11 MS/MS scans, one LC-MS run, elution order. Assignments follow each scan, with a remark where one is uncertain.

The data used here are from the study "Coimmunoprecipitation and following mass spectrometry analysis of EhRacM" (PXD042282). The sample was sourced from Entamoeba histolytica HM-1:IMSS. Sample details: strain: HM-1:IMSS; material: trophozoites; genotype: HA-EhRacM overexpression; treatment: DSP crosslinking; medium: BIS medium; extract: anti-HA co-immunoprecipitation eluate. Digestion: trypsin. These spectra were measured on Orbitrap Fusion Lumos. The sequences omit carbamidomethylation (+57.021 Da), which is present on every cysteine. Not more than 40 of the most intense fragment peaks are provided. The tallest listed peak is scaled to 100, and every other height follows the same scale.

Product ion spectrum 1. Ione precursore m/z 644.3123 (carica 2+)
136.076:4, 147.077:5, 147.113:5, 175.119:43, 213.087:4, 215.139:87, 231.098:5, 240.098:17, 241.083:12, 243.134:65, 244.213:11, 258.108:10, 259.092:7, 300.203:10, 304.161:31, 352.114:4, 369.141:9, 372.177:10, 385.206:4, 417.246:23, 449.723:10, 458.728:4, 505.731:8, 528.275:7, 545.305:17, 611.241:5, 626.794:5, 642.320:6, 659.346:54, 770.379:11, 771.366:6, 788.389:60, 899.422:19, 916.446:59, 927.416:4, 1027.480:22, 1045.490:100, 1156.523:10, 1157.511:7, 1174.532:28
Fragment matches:
- 175.119: y1 +R
- 304.161: y2 +E
- 417.246: y3 +I
- 545.305: y4 +Q
- 659.346: y5 +N
- 788.389: y6 +E
- 916.446: y7 +Q
- 458.728: y7^2
- 1045.490: y8 +E
- 1174.532: y9 +E
- 243.134: b2 +LE
- 372.177: b3 +E
- 528.275: y4-NH3
- 642.320: y5-NH3
- 770.379: y6-H2O
- 771.366: y6-NH3
- 899.422: y7-NH3
- 449.723: y7-H2O^2
- 1027.480: y8-H2O
- 1156.523: y9-H2O
- 1157.511: y9-NH3
- 215.139: a2
- 231.098: internal EE-CO
- 240.098: internal EQ-H2O
- 241.083: internal EE-H2O
- 258.108: internal EQ
- 259.092: internal EE
Candidates: {"LEEQENQIER": "very high"}
Elemental formula: C52H86N16O22

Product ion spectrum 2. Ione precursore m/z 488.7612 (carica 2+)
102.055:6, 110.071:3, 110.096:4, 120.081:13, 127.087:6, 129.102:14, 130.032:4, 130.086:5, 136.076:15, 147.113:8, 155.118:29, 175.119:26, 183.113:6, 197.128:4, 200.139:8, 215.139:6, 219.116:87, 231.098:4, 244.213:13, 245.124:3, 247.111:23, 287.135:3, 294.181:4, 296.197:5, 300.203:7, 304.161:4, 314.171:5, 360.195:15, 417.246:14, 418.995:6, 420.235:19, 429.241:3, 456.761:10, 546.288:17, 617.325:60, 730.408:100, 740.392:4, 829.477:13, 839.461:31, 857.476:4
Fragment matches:
- 175.119: y1 +R
- 304.161: y2 +E
- 417.246: y3 +I
- 546.288: y4 +E
- 617.325: y5 +A
- 730.408: y6 +L
- 829.477: y7 +V
- 247.111: b2 +M[Oxidation]V
- 360.195: b3 +L
- 287.135: y2-NH3
- 183.113: b2-CH4SO
- 296.197: b3-CH4SO
- 219.116: a2
- 456.761: parent-CH4SO^2
- 314.171: internal LAE
- 102.055: imm(E)
Candidates: {"M[Oxidation]VLAEIER": "low", "M[Oxidation]VIAEIER": "low"}
The I/L forms fit the peaks equally well.

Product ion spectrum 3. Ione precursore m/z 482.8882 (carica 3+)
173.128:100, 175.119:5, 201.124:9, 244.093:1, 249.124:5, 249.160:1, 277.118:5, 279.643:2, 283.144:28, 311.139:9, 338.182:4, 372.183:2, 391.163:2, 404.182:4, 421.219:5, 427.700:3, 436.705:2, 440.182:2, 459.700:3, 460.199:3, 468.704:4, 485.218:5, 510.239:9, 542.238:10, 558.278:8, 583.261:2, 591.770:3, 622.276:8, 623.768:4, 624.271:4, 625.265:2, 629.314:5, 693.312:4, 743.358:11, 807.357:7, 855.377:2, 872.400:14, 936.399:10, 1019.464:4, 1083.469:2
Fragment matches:
- 175.119: y1 +R
- 338.182: y2 +Y
- 485.218: y3 +M[Oxidation]
- 622.276: y4 +H
- 693.312: y5 +A
- 807.357: y6 +N
- 404.182: y6^2
- 936.399: y7 +E
- 468.704: y7^2
- 1083.469: y8 +F
- 542.238: y8^2
- 623.768: y9^2 +Y
- 201.124: b2 +SI
- 421.219: y3-CH4SO
- 558.278: y4-CH4SO
- 629.314: y5-CH4SO
- 743.358: y6-CH4SO
- 372.183: y6-CH4SO^2
- 872.400: y7-CH4SO
- 436.705: y7-CH4SO^2
- 459.700: y7-H2O^2
- 1019.464: y8-CH4SO
- 510.239: y8-CH4SO^2
- 591.770: y9-CH4SO^2
- 173.128: a2
- 244.093: internal EN
- 249.124: internal FE-CO
- 277.118: internal FE
- 283.144: internal YF-CO
- 311.139: internal YF
- 391.163: internal FEN
- 440.182: internal YFE
- 460.199: y7-H2O^2 M+1
- 624.271: y9^2 M+1
Candidates: {"SIYFENAHM[Oxidation]YR": "very high"}
Elemental formula: C65H91N17O19S

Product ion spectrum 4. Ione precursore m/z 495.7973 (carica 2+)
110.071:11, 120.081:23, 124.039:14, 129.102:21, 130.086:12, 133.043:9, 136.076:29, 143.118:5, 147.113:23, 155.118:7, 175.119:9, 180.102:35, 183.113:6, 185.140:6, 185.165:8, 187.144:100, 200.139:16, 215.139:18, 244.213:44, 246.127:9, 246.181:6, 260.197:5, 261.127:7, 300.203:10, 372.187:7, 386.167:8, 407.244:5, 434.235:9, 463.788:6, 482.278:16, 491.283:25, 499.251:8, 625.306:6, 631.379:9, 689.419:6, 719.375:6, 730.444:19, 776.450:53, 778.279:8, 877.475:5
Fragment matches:
- 147.113: y1 +K
- 260.197: y2 +L
- 689.419: y6
- 776.450: y7 +S
- 215.139: b2 +TL
- 129.102: y1-H2O
- 130.086: y1-NH3
- 499.251: b5-H2O
- 187.144: a2
Candidates: {"TLSNTTLLK": "very high"}
Elemental formula: C43H79N11O15

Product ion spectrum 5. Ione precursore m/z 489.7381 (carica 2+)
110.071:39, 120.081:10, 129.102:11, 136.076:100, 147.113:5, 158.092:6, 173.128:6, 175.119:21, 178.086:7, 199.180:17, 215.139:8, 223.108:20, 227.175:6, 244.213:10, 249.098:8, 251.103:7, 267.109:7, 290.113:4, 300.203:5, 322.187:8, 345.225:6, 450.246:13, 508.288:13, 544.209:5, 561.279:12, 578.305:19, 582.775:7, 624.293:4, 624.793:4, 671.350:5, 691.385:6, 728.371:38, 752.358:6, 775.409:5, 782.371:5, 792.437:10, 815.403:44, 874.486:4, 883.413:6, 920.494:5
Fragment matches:
- 175.119: y1 +R
- 345.225: y3 +GI
- 508.288: y4 +Y
- 671.350: y5 +Y
- 728.371: y6 +G
- 815.403: y7 +S
- 251.103: b2 +YS
- 158.092: y1-NH3
- 290.113: b3-H2O
- 223.108: a2
- 136.076: imm(Y)
Candidates: {"YSGYYGIR": "very high"}
Elemental formula: C46H63N11O13
Likely interfering peptide: ILEHYNEHQTIQQFR (4+), giving b2 227.175, y2 322.187, y3 450.246, y4 578.305, y5 691.385, y6 792.437, y7 920.494

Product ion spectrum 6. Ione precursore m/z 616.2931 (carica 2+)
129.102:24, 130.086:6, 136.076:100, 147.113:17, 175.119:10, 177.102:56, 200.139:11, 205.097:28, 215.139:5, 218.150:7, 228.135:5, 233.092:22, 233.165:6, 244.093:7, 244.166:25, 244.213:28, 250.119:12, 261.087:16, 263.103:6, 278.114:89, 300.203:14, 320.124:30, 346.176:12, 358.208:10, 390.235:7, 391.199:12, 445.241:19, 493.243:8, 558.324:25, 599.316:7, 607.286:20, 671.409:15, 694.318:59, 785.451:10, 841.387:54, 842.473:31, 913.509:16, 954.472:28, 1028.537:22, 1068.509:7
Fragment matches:
- 147.113: y1 +K
- 218.150: y2 +A
- 390.235: y4 +TA
- 607.286: y6 +GC
- 694.318: y7 +S
- 841.387: y8 +F
- 954.472: y9 +L
- 1068.509: y10 +N
- 278.114: b2 +YN
- 391.199: b3 +L
- 129.102: y1-H2O
- 130.086: y1-NH3
- 200.139: y2-H2O
- 261.087: b2-NH3
- 250.119: a2
- 228.135: internal NL
- 136.076: imm(Y)
Candidates: {"YNLFSGCTAAK": "very high"}
Elemental formula: C54H82N14O17S
Likely interfering peptide: GFDAGNIISNPK (2+), giving b2 205.097, y2 244.166, b3 320.124, y3 358.208, y4 445.241, y5 558.324, y6 671.409, y7 785.451, y8 842.473, y9 913.509, y10 1028.537

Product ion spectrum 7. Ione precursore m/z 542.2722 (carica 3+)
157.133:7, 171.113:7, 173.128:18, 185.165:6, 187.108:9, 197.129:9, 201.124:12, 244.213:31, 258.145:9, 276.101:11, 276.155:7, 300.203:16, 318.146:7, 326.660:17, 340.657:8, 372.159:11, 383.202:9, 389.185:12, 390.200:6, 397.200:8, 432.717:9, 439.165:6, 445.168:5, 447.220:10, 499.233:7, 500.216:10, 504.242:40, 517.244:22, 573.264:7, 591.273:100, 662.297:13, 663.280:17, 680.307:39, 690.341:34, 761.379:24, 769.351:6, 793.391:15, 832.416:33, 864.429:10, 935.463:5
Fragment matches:
- 276.155: y2 +EK
- 390.200: y3 +N
- 447.220: y4 +G
- 504.242: y5 +G
- 591.273: y6 +S
- 690.341: y7 +V
- 761.379: y8 +A
- 832.416: y9 +A
- 389.185: b3 +QIM[Oxidation]
- 517.244: b4 +Q
- 680.307: b5 +Y
- 793.391: b6 +I
- 864.429: b7 +A
- 935.463: b8 +A
- 258.145: y2-H2O
- 573.264: y6-H2O
- 372.159: b3-NH3
- 499.233: b4-H2O
- 500.216: b4-NH3
- 662.297: b5-H2O
- 663.280: b5-NH3
- 171.113: internal AV
- 187.108: internal VS
- 276.101: internal M[Oxidation]Q
- 439.165: internal M[Oxidation]QY
Candidates: {"QIM[Oxidation]QYIAAVSGGNEK": "very high"}
Elemental formula: C69H113N19O24S

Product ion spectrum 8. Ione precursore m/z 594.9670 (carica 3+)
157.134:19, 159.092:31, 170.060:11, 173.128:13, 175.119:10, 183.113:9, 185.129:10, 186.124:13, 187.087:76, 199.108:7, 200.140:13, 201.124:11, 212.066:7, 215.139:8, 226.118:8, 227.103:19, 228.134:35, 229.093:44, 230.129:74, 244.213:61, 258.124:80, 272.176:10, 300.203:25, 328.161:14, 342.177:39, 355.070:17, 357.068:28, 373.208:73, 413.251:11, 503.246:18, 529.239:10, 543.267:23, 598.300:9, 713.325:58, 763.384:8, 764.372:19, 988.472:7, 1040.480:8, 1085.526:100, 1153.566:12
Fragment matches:
- 373.208: y3 +PEK
- 988.472: y8
- 1085.526: y9 +P
- 543.267: y9^2
- 763.384: y13^2
- 258.124: b2 +AW
- 230.129: a2
- 328.161: internal NNV
- 342.177: internal LNN
- 529.239: internal HYLD
- 598.300: internal PSHYL
- 713.325: internal PSHYLD
- 159.092: imm(W)
Candidates: {"AWLNNVPSHYLDPEK": "high"}
Elemental formula: C82H119N21O24

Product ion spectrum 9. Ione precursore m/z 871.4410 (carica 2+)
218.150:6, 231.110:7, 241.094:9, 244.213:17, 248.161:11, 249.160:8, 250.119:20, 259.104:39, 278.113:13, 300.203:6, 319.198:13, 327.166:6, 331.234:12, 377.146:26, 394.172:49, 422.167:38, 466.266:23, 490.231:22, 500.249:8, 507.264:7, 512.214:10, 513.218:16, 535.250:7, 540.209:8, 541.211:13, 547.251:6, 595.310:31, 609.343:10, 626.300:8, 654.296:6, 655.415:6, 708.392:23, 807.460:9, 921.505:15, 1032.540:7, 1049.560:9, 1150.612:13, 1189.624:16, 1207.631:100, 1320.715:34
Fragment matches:
- 248.161: y2 +TK
- 319.198: y3 +A
- 466.266: y4 +F
- 595.310: y5 +E
- 708.392: y6 +I
- 807.460: y7 +V
- 921.505: y8 +N
- 1049.560: y9 +Q
- 1150.612: y10 +T
- 1207.631: y11 +G
- 1320.715: y12 +I
- 259.104: b3 +GSN
- 422.167: b4 +Y
- 535.250: b5 +I
- 1032.540: y9-NH3
- 1189.624: y11-H2O
- 241.094: b3-H2O
- 231.110: a3
- 394.172: a4
- 250.119: internal NY-CO
- 278.113: internal NY
Candidates: {"GSNYIGTQNVIEFATK": "very high"}
Elemental formula: C77H120N20O26

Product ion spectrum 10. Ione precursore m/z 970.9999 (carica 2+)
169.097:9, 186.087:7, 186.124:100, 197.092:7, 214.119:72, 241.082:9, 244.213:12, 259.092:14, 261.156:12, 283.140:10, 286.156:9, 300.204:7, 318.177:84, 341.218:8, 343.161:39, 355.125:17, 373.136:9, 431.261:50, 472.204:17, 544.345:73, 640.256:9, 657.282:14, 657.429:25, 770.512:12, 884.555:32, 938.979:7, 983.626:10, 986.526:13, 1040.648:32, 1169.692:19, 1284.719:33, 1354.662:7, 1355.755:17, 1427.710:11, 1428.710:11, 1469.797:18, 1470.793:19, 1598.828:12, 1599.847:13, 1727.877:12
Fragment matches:
- 261.156: y2 +NK
- 318.177: y3 +G
- 431.261: y4 +I
- 544.345: y5 +L
- 657.429: y6 +I
- 770.512: y7 +L
- 884.555: y8 +N
- 983.626: y9 +V
- 1040.648: y10 +G
- 1169.692: y11 +E
- 1284.719: y12 +D
- 1355.755: y13 +A
- 1469.797: y14 +N
- 1598.828: y15 +E
- 1727.877: y16 +E
- 214.119: b2 +NV
- 343.161: b3 +E
- 472.204: b4 +E
- 657.282: b6 +NA
- 197.092: b2-NH3
- 640.256: b6-NH3
- 186.124: a2
- 186.087: internal NA
- 241.082: internal EE-H2O
- 259.092: internal EE
- 341.218: internal NLI
- 355.125: internal EEN-H2O
- 373.136: internal EEN
- 1470.793: y14 M+1
Candidates: {"NVEENADEGVNLILIGNK": "very high"}
Elemental formula: C82H137N23O31

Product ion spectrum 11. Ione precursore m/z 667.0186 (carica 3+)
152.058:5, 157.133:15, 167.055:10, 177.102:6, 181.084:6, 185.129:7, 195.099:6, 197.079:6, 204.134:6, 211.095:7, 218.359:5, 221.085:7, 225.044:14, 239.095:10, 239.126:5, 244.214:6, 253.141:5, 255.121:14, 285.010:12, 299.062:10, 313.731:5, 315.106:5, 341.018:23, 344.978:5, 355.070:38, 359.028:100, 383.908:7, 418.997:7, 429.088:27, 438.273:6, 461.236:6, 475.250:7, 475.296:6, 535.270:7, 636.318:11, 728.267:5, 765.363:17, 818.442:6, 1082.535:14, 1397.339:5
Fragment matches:
- 204.134: y2 +GK
- 535.270: y5 +TTE
- 636.318: y6 +T
- 765.363: y7 +E
- 1082.535: y10 +GFI
- 185.129: b2 +AI
- 818.442: b8
- 157.133: a2
Candidates: {"AITFLSNAVGFIETTTEGK": "high"}
Elemental formula: C90H143N21O30